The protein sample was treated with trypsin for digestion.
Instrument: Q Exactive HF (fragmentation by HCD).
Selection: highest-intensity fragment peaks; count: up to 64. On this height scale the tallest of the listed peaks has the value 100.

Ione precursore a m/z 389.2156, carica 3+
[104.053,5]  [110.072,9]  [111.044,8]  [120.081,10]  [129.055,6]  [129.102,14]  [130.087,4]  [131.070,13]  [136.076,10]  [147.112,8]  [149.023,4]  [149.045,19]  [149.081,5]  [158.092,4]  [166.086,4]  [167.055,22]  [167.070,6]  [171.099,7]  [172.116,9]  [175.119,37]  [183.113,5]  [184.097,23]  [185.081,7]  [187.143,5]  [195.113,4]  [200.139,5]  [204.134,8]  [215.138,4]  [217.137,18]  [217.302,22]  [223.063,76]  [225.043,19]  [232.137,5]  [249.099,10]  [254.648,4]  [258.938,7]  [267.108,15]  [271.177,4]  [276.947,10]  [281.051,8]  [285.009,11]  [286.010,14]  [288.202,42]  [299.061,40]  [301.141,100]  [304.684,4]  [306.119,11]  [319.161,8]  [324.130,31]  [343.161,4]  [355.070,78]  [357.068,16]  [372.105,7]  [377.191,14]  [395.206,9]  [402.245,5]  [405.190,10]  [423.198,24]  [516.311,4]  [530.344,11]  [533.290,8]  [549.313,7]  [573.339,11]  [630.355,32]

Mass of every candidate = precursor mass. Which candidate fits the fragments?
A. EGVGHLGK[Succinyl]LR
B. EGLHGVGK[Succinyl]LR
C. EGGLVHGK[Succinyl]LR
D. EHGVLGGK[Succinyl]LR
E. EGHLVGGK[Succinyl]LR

D
The counts of b and y ions that match are 5 for A, 4 for B, 4 for C, 8 for D and 6 for E.

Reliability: secure
Explained peaks:
175.119,y1
288.202,y2
516.311,y3
573.339,y4
630.355,y5
267.108,b2
324.130,b3
423.198,b4
158.092,y1-NH3
271.177,y2-NH3
249.099,b2-H2O
306.119,b3-H2O
405.190,b4-H2O
395.206,a4
343.161,GGK[Succinyl] internal
110.072,H immonium